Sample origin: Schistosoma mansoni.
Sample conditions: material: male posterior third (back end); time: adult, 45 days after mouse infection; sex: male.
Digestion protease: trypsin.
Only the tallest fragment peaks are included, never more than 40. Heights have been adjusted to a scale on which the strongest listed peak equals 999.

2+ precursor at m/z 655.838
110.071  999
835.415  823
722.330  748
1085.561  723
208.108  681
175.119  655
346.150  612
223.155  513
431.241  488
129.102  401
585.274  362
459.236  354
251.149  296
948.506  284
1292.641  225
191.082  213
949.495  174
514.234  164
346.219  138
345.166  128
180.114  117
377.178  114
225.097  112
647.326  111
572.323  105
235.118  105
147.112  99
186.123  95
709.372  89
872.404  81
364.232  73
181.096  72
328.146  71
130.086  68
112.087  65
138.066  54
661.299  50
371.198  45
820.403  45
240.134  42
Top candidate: QPHIIHAHSDR (prob. 99%)
Molecular formula: C56H87N21O16 | Share of listed intensity explained: 77% | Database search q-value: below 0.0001 | Observed mass: 1309.661 Da | Residues the ladder does not order: Q1-P2, S9-D10
Interpreted peaks: 110.07 = imm H | 835.42 = y7 | 722.33 = y6 | 1085.56 = y9 | 208.11 = b2-H2O | 175.12 = y1 | 346.15 = b3-NH3 | 223.16 = int. HI-CO | 585.27 = y5 | 459.24 = b4-NH3 | 251.15 = int. HI | 948.51 = y8 | 514.23 = y4 | 345.17 = b3-H2O | 377.18 = y3 | 225.10 = int. HS | 647.33 = precursor-NH3^2 | 572.32 = b5-NH3 | 235.12 = int. PH | 709.37 = b6-NH3 | 364.23 = int. HII | 112.09 = imm R-NH3